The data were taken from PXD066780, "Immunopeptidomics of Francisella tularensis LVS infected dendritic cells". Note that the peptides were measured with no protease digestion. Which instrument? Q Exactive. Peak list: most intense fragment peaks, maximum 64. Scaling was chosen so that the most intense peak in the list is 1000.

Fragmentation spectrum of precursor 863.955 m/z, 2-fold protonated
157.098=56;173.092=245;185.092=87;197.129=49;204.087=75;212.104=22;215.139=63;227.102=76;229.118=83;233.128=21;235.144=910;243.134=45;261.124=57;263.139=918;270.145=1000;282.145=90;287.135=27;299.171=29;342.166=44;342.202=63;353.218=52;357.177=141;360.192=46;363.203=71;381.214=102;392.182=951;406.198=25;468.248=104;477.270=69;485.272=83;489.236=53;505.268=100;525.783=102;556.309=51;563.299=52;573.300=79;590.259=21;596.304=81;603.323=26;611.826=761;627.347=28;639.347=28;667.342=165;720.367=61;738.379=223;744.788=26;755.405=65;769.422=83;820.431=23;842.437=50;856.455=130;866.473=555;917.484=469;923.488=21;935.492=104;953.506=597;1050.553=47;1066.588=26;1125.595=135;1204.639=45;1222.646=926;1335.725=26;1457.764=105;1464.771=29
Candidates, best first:
1. YVELPPSVSQAAKSPPG	firm
Bonds covered: 12 of 16; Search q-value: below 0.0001; Organism: Mus musculus
Assignments:
270.145: y3
392.182: b3
1222.646: y13
263.139: b2
235.144: a2
611.826: y13^2
173.092: y2
738.379: y8-NH3
357.177: y4
1125.595: y12
1457.764: b14
468.248: y5-NH3
381.214: PPSV internal
505.268: b4
282.145: PPS internal
185.092: PS internal
485.272: y5
229.118: VE internal
596.304: PPSVSQ internal
477.270: a4
755.405: y8
342.202: VEL internal
215.139: EL-CO internal
157.098: PS-CO internal
563.299: y12^2
556.309: y6
842.437: y9
1204.639: y13-H2O
243.134: EL internal
1464.771: y15
627.347: y7
287.135: SQA internal
1335.725: y14
923.488: y10-H2O